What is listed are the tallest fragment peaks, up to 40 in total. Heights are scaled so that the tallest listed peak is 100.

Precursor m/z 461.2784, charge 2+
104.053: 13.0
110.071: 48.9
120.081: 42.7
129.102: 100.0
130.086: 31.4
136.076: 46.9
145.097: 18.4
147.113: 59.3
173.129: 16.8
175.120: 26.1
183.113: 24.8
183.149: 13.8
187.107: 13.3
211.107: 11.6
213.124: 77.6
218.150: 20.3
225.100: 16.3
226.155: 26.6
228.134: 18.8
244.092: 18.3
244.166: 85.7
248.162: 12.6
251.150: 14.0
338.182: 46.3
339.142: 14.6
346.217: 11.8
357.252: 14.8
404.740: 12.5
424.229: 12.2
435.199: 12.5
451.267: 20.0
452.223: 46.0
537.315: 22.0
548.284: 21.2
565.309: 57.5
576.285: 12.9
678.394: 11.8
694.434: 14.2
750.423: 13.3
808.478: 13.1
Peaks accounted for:
- 147.113: y1 +K
- 244.166: y2 +P
- 357.252: y3 +L
- 694.434: y6 +SHL
- 808.478: y7 +N
- 404.740: y7++
- 228.134: b2 +IN
- 452.223: b4 +SH
- 565.309: b5 +L
- 678.394: b6 +L
- 129.102: y1-H2O
- 130.086: y1-NH3
- 226.155: y2-H2O
- 211.107: b2-NH3
- 435.199: b4-NH3
- 548.284: b5-NH3
- 424.229: a4
- 537.315: a5
- 225.100: internal SH
- 251.150: internal HL
- 338.182: internal SHL
- 339.142: internal NSH
- 451.267: internal SHLL
- 110.071: Imm-H
Candidates, best first:
1) INSHLLPK - 65%
2) LNSHLLPK - 30%
I/L variants: identical fragment masses.
Observed mass: 920.542 Da

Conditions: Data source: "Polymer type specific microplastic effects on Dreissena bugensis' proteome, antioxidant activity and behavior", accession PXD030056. The sample originates from Dreissena rostriformis bugensis. The sample: material: digestive gland. Proteolysis was carried out with trypsin. MS instrument: Q Exactive HF-X.